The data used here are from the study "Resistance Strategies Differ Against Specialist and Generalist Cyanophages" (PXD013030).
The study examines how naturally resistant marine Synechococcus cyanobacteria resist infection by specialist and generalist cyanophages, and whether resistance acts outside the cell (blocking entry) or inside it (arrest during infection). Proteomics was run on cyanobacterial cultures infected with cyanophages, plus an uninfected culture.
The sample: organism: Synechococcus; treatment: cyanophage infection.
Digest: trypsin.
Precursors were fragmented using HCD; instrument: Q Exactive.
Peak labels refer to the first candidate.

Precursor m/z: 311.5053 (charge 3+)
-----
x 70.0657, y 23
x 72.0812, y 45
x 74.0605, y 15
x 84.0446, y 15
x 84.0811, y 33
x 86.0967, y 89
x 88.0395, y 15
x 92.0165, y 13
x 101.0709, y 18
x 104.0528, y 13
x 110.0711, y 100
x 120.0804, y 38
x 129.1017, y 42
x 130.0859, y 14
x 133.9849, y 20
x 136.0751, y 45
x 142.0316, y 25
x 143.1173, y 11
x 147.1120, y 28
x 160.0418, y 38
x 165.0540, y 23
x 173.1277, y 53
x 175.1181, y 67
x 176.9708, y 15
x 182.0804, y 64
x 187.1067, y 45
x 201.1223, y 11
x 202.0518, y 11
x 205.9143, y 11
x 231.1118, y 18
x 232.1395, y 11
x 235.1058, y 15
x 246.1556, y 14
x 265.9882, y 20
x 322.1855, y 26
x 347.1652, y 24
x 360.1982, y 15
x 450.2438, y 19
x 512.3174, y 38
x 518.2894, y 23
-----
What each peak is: none
Likeliest peptide: none found